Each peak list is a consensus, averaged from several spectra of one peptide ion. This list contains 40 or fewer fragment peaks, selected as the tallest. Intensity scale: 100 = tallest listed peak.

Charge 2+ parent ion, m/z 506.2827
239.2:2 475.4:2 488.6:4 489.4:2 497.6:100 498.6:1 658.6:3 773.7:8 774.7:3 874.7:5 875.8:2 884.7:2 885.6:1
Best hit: HTDAVLSLR (confident)
Molecular formula: C43H74N14O14
Theoretical neutral mass: 1010.5509 Da
Marked peaks: 239.2 [b2]; 488.6 [y4]; 497.6 [p-18^2+]; 658.6 [y6]; 773.7 [y7]; 774.7 [y7 13C]; 874.7 [y8]; 875.8 [y8 13C]

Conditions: The specimen is from Gallus gallus. Fragmentation was carried out by CID. MS2 resolution: low (0.5 m/z tolerance).